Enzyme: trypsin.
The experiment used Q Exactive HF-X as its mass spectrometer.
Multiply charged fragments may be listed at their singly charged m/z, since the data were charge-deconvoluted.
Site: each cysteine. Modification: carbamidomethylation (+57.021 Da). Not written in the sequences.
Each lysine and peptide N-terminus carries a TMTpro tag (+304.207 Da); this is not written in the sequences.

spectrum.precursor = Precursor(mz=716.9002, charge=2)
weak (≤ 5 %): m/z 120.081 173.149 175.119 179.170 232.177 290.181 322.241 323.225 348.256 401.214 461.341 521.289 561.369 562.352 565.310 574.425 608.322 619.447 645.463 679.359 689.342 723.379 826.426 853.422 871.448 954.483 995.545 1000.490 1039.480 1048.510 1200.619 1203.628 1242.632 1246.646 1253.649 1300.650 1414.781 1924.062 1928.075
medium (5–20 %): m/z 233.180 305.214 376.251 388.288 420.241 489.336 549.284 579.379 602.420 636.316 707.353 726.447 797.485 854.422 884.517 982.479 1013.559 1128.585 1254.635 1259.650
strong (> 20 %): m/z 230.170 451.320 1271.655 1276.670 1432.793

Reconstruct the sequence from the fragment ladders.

At charge 2+, a precursor m/z of 716.9002 gives a neutral mass of 1431.786 Da.

The y ions, taken from the C-terminus, build up from water plus a proton (19.018):
y1 451.320: +432.302 = K(+304.21)
y2 579.379: +128.059 = Q
y3 726.447: +147.068 = F
y4 797.485: +71.038 = A
y5 884.517: +87.032 = S
y6 1013.559: +129.042 = E
Final y -> MH+: 419.23 = D with the terminal +304.21

From the N-terminus, the b series, with one proton (1.007) as its origin:
b1 420.241: +419.234 = D with the terminal +304.21
b2 549.284: +129.043 = E
b3 636.316: +87.032 = S
b4 707.353: +71.037 = A
b5 854.422: +147.069 = F
b6 982.479: +128.057 = Q
MH+ - H2O - last b ion: 432.30 = K(+304.21)

Sequence matched: DESAFQK (theoretical mass 1431.785 Da).

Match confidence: 99%
Peaks accounted for:
1432.793  p+
451.320  y1+
707.353  b4+
420.241  b1+
854.422  b5+
982.479  b6+
305.214  cleaved tag
726.447  y3+
579.379  y2+
636.316  b3+
549.284  b2+
1013.559  y6+
884.517  y5+
797.485  y4+
826.426  a5+
679.359  a4+
562.352  y2-NH3+
521.289  a2+
954.483  a6+
995.545  y6-H2O+
689.342  b4-H2O+
608.322  a3+
120.081  F immonium
561.369  y2-H2O+